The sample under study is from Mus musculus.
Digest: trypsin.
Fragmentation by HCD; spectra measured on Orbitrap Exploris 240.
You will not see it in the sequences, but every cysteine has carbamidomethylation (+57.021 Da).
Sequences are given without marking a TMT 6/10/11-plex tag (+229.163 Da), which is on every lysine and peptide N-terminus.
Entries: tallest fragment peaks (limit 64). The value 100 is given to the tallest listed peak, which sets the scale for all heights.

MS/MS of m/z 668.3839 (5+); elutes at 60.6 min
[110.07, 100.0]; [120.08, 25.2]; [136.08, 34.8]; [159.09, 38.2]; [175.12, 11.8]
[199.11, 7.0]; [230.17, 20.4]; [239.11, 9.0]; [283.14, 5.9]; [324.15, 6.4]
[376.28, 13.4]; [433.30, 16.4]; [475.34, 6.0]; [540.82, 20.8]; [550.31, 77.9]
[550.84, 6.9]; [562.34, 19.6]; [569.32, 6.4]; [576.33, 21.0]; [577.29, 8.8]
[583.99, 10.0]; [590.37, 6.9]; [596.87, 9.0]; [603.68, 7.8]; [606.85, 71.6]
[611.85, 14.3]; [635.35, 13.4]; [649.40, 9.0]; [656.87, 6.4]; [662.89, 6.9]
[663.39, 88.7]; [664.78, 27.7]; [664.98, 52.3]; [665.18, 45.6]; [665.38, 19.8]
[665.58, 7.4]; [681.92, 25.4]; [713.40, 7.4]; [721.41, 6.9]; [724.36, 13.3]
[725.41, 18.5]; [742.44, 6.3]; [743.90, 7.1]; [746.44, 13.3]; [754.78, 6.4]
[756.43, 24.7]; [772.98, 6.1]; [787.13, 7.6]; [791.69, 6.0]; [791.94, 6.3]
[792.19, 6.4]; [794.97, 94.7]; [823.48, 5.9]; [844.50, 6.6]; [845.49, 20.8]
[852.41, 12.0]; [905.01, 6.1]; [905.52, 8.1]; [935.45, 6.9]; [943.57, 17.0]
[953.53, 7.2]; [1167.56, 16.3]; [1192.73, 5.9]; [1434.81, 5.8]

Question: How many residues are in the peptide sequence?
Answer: Residues: 23.

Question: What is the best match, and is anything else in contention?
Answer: GKNPEDLIWHTPEGISIKPLYSR [confident, 99%]

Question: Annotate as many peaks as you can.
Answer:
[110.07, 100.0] [immonium H]; [120.08, 25.2] [unassigned]; [136.08, 34.8] [immonium Y]; [159.09, 38.2] [immonium W]; [175.12, 11.8] [y1]
[199.11, 7.0] [TP internal]; [230.17, 20.4] [intact tag]; [239.11, 9.0] [HT internal]; [283.14, 5.9] [unassigned]; [324.15, 6.4] [WH internal]
[376.28, 13.4] [unassigned]; [433.30, 16.4] [unassigned]; [475.34, 6.0] [unassigned]; [540.82, 20.8] [unassigned]; [550.31, 77.9] [b6++]
[550.84, 6.9] [unassigned]; [562.34, 19.6] [unassigned]; [569.32, 6.4] [unassigned]; [576.33, 21.0] [unassigned]; [577.29, 8.8] [unassigned]
[583.99, 10.0] [b11+++]; [590.37, 6.9] [unassigned]; [596.87, 9.0] [y8++]; [603.68, 7.8] [unassigned]; [606.85, 71.6] [b7++]
[611.85, 14.3] [unassigned]; [635.35, 13.4] [y5]; [649.40, 9.0] [unassigned]; [656.87, 6.4] [unassigned]; [662.89, 6.9] [unassigned]
[663.39, 88.7] [b8++]; [664.78, 27.7] [precursor-H2O^5]; [664.98, 52.3] [precursor-NH3^5]; [665.18, 45.6] [precursor-NH3^5 isotope]; [665.38, 19.8] [precursor-NH3^5 2nd isotope]
[665.58, 7.4] [precursor-NH3^5 3rd isotope]; [681.92, 25.4] [y10++]; [713.40, 7.4] [unassigned]; [721.41, 6.9] [unassigned]; [724.36, 13.3] [unassigned]
[725.41, 18.5] [unassigned]; [742.44, 6.3] [unassigned]; [743.90, 7.1] [unassigned]; [746.44, 13.3] [y11++]; [754.78, 6.4] [unassigned]
[756.43, 24.7] [b9++]; [772.98, 6.1] [unassigned]; [787.13, 7.6] [unassigned]; [791.69, 6.0] [unassigned]; [791.94, 6.3] [unassigned]
[792.19, 6.4] [unassigned]; [794.97, 94.7] [y12++]; [823.48, 5.9] [unassigned]; [844.50, 6.6] [unassigned]; [845.49, 20.8] [y13++]
[852.41, 12.0] [unassigned]; [905.01, 6.1] [y14-H2O++]; [905.52, 8.1] [y14-H2O++ isotope]; [935.45, 6.9] [unassigned]; [943.57, 17.0] [unassigned]
[953.53, 7.2] [unassigned]; [1167.56, 16.3] [unassigned]; [1192.73, 5.9] [y8]; [1434.81, 5.8] [unassigned]

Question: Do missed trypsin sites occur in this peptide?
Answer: Cleavage did not occur after K2; the total is 1.